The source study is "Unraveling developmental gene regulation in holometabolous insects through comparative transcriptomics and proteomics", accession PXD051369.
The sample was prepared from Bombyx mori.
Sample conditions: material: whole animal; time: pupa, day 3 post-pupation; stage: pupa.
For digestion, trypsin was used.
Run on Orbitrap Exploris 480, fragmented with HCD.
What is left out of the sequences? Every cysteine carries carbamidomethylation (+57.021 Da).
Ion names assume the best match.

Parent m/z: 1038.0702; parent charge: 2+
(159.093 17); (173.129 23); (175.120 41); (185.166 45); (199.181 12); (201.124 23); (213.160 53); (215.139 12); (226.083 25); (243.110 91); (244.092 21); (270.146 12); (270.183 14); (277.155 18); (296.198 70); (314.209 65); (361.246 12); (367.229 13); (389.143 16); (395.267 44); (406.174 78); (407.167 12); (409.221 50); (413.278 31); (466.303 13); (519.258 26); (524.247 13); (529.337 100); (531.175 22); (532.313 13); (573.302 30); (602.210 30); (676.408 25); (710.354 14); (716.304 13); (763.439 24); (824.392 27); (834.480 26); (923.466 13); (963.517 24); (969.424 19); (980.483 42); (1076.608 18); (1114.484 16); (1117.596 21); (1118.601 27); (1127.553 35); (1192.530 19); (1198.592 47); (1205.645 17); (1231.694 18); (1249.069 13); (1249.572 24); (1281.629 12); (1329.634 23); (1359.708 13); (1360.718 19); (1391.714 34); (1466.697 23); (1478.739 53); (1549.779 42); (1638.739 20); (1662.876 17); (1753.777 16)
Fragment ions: {"361.246": "y3 +TIK", "529.337": "y5 +PA", "676.408": "y6 +F", "763.439": "y7 +S", "834.480": "y8 +A", "963.517": "y9 +E", "1076.608": "y10 +L", "1205.645": "y11 +E", "1391.714": "y13 +GE", "1478.739": "y14 +S", "1549.779": "y15 +A", "1662.876": "y16 +L", "213.160": "b2 +VI", "314.209": "b3 +T", "413.278": "b4 +V", "296.198": "b3-H2O", "395.267": "b4-H2O", "185.166": "a2", "270.146": "internal-PAT"}
Top hit: VITVLASGEELEASFPATIK
Reliability: very strong, 99%
PTMs: none; Elemental formula: C94H155N21O31; Share of listed intensity explained: 40%; Cleavages seen: 14 of 19; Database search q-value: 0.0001; Neutral mass: 2074.126 Da; Order not shown by the fragments: V1-I2, G8-E9, P16-A17, T18-K20